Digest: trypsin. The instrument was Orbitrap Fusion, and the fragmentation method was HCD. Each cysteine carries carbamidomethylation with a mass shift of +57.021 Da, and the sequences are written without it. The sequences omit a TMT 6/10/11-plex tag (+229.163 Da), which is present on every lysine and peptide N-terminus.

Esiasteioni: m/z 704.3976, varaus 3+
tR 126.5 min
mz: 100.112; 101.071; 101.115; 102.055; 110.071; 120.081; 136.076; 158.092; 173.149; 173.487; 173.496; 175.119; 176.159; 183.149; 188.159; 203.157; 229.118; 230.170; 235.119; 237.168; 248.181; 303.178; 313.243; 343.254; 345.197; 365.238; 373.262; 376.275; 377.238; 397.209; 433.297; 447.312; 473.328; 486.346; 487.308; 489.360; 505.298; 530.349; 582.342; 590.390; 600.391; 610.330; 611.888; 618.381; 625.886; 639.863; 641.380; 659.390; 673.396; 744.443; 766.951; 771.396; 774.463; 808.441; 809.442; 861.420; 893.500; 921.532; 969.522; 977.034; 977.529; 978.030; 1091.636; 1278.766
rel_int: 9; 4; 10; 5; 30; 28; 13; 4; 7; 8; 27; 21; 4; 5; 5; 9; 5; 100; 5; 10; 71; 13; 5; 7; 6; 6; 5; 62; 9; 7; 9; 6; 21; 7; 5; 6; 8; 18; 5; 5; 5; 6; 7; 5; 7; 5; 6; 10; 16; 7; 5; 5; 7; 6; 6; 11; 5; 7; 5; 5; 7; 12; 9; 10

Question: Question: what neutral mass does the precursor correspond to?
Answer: Taking the proton mass 1.00728 off the m/z and then multiplying by 3 gives 2110.171 Da.

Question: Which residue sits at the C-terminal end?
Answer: R (arginine).

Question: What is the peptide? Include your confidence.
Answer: FQLFQKPANFEQR
Posterior probability: 0.99
Alternative assignments: none

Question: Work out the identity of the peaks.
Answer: 101.071 [Q immonium]; 102.055 [E immonium]; 120.081 [F immonium]; 158.092 [y_1-NH3]; 175.119 [y_1]; 230.170 [tag ion]; 303.178 [y_2]; 377.238 [b_1]; 505.298 [b_2]; 590.390 [a_3]; 618.381 [b_3]; 625.886 [b_6++]; 766.951 [b_9++]; 861.420 [y_7]; 893.500 [b_5]

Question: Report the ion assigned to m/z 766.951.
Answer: mz=766.951; ion=b_9++; description=the first 9 residues (FQLFQKPAN), charge 2+

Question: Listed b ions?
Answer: b1, b2, b3, b5, b6 and b9.

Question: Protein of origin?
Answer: Utrophin (A0A4X1VQ13), residues 1431 to 1443 (other genes whose proteins hold it: 26).